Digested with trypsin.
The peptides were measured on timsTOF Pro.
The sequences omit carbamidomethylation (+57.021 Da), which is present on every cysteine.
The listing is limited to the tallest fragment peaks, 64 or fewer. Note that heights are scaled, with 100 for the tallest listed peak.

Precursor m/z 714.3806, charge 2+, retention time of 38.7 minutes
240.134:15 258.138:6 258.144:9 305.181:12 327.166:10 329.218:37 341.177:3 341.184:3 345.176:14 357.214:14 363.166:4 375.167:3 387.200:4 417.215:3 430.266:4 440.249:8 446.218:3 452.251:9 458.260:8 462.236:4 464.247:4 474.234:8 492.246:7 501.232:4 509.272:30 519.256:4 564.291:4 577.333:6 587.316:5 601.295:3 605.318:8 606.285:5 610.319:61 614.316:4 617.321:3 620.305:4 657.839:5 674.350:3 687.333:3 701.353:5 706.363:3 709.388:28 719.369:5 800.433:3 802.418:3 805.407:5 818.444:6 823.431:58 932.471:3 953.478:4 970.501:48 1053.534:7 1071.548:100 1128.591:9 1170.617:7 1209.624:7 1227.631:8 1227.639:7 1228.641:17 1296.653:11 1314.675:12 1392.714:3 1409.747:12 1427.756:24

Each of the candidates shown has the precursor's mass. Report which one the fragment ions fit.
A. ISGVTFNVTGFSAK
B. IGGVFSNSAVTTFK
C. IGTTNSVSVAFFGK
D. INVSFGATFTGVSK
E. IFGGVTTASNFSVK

A, which is ISGVTFNVTGFSAK.

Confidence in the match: very high
Fragment annotation: 240.13 = b3-H2O | 258.14 = b3 | 305.18 = y3 | 329.22 = a4 | 345.18 = SGVT internal | 357.21 = b4 | 363.17 = TFN internal | 430.27 = a5 | 440.25 = b5-H2O | 452.25 = y4 | 458.26 = b5 | 462.24 = VTFN internal | 492.25 = y5-NH3 | 509.27 = y5 | 587.32 = b6-H2O | 610.32 = y6 | 614.32 = y12^2 | 657.84 = y13^2 | 709.39 = y7 | 719.37 = b7 | 800.43 = b8-H2O | 818.44 = b8 | 823.43 = y8 | 953.48 = y9-NH3 | 970.50 = y9 | 1053.53 = y10-H2O | 1071.55 = y10 | 1170.62 = y11 | 1209.62 = y12-H2O | 1227.64 = y12 | 1296.65 = y13-H2O | 1314.68 = y13 | 1427.76 = p